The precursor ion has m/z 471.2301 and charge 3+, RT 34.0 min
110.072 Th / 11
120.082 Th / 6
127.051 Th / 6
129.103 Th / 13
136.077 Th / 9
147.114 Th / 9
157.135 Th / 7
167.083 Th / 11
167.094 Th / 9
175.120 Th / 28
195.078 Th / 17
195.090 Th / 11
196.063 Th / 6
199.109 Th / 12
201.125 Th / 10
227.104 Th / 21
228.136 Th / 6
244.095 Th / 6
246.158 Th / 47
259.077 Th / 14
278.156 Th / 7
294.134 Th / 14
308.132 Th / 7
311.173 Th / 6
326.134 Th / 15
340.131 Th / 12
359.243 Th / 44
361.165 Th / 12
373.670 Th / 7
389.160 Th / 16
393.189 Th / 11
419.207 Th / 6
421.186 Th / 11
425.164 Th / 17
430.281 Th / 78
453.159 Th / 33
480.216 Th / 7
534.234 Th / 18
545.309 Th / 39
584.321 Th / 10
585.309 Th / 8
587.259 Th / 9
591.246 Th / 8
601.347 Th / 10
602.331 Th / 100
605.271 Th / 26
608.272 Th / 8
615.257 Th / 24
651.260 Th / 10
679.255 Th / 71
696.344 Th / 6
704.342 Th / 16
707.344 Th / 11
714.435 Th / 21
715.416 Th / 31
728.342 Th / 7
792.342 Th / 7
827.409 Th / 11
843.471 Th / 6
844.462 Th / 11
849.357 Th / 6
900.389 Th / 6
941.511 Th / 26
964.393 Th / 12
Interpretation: EM[Oxidation]GHPEIGDAIAR 0.99
PTMs: oxidation on M2; Calculated mass: 1410.6562 Da; Explained intensity: 61%; Bonds covered: 9 of 12; Protein: Farnesyl pyrophosphate synthase (FDPS, P14324); Neutral mass: 1410.668 Da
Fragment annotation:
- 110.072: imm. H
- 167.094: internal GH-CO
- 175.120: y1
- 195.090: internal GH
- 199.109: internal PE-CO
- 227.104: internal PE
- 244.095: internal GDA
- 246.158: y2
- 259.077: b2-H2O
- 340.131: b6-H2O++
- 359.243: y3
- 421.186: internal GHPE
- 430.281: y4
- 453.159: b4-H2O
- 545.309: y5
- 584.321: y6-H2O
- 585.309: y6-NH3
- 602.331: y6
- 679.255: b6-H2O
- 715.416: y7
- 792.342: b7-H2O
- 844.462: y8
- 849.357: b8-H2O
- 941.511: y9
- 964.393: b9-H2O

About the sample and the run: The biological material was derived from Homo sapiens. Fragmentation method: HCD.